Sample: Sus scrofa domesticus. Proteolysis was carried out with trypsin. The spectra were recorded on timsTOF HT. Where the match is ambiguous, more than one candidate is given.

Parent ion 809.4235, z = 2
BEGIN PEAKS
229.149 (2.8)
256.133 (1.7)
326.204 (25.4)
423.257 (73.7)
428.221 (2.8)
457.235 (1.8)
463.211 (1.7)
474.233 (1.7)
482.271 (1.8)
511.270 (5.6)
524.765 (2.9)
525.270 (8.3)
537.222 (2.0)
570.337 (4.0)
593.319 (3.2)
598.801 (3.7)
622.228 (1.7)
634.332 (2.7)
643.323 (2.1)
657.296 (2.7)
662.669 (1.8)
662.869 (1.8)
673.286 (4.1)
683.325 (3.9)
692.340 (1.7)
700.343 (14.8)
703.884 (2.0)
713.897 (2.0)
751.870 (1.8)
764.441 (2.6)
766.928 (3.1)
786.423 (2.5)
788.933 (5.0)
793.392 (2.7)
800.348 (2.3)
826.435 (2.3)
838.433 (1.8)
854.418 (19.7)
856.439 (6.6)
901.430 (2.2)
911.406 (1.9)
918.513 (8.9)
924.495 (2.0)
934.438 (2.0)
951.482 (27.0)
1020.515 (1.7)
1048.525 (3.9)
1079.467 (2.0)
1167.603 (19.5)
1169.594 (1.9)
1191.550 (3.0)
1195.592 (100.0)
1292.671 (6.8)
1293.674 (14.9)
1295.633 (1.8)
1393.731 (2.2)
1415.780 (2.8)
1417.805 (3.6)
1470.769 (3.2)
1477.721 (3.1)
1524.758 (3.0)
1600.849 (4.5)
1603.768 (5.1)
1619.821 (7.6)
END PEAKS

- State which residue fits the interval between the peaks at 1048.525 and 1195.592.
  The peaks are 147.067 apart, matching phenylalanine (F) with residue mass 147.068.

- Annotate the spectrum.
  y3 +PPI (326.204), y4 +P (423.257), y5 +F (570.337), y7 +PP (764.441), y9 +PG (918.513), y14 (1470.769), b6 (700.343), b8 +PG (854.418), b9 +P (951.482), b10 +P (1048.525), b11 +F (1195.592), b12 +P (1292.671), b6-NH3 (683.325), b9-NH3 (934.438), a11 (1167.603)

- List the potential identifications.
  FPPPNFPGPPFPPPI
Estimated confidence: 99%
Alternatives: -

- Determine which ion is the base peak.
  The peak at m/z 1195.592 is the ion b11, which here means the first 11 residues (FPPPNFPGPPF), charge 1+.